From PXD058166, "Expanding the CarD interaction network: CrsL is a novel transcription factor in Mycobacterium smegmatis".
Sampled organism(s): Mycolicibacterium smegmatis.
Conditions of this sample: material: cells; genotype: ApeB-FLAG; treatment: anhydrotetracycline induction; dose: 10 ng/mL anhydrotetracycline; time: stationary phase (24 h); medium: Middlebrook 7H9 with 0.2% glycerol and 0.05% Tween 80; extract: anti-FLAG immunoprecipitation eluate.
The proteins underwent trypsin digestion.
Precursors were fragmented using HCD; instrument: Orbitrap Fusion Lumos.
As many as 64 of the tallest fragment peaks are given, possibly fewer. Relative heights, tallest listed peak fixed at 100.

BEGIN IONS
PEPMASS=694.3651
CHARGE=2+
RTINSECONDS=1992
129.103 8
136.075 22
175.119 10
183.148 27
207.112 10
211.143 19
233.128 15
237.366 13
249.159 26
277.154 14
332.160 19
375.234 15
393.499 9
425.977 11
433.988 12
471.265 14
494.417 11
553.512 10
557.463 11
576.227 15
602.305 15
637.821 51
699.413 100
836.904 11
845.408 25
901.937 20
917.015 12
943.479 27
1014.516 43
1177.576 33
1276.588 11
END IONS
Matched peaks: 175.12: y1 | 375.23: y3 | 699.41: y6 | 943.48: y8 | 1014.52: y9 | 1177.58: y10 | 637.82: y11²⁺ | 211.14: b2 | 183.15: a2 | 332.16: internal PYA | 576.23: internal PYAED | 136.08: imm Y
Candidate sequences:
1) LPYAEDPQVTVR - 0.99
Theoretical neutral mass: 1386.7143 Da; Precursor mass error: +0.9 ppm; Share of listed intensity explained: 59%; Neutral mass: 1386.716 Da